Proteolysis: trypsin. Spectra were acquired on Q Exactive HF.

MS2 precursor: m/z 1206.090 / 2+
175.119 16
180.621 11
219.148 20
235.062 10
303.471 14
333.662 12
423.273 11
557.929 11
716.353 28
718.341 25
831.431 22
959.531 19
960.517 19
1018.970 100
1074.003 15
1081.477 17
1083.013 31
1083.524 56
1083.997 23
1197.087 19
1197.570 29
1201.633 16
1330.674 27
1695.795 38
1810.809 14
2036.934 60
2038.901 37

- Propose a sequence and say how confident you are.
  FVKPEDSYDELEKLTNQAER
Match confidence: confident
Alternatives: -

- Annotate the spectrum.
  y1 = 175.119, y6 = 718.341, y7 = 831.431, y8 = 959.531, y10 = 1201.633, y11 = 1330.674, y14 = 1695.795, y15 = 1810.809, y17 = 2036.934, y17++ = 1018.970, y18++ = 1083.013, b6 = 716.353, b9 = 1081.477, y18-H2O++ = 1074.003, a2 = 219.148, prec-H2O++ = 1197.087, prec-NH3++ = 1197.570, y18++ 13C = 1083.524

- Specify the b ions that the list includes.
  b6 and b9.

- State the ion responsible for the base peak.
  m/z 1018.970 is y17++: the last 17 residues (PEDSYDELEKLTNQAER), charge 2+.

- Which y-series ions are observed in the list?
  y1, y6, y7, y8, y10, y11, y14, y15, y17 and y18.